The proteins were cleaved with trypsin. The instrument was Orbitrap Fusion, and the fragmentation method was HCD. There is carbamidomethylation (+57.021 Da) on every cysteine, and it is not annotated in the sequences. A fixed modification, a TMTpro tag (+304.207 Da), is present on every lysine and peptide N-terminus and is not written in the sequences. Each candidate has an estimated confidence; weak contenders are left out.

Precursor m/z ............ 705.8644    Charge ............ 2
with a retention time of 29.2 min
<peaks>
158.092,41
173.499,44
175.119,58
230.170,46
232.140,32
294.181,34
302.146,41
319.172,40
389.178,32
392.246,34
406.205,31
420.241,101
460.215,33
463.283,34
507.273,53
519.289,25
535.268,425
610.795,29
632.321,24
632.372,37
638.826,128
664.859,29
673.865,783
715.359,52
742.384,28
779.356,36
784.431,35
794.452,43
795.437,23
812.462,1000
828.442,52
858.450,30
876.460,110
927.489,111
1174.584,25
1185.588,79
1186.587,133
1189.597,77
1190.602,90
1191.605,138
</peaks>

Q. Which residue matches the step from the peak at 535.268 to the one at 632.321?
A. A residue mass of 97.053, that of proline (P), matches the observed gap of 97.053.

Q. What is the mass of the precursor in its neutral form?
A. The neutral mass is 1409.714 Da, from (m/z − 1.00728) × 2.

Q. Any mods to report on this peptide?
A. Yes, specifically oxidation on M4.

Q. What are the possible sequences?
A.
1) DDPM(+15.99)LLSSGR	99%

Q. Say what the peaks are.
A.
y8-CH4SO	812.462
p-CH4SO++	673.865
b2	535.268
y9-CH4SO	927.489
y8	876.460
b1	420.241
y1	175.119
a2	507.273
b4-CH4SO	715.359
b5-CH4SO	828.442
y3-NH3	302.146
y1-NH3	158.092
y3	319.172
y6	632.372
b4	779.356
a1	392.246
y2	232.140
y4-NH3	389.178
y4	406.205
y8-H2O	858.450
y5	519.289
b3	632.321

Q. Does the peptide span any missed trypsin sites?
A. There are none.

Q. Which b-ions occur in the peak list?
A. b1, b2, b3 and b4.

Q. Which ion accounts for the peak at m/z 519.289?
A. m/z 519.289 is labelled y5, which refers to the last 5 residues (LSSGR), charge 1+.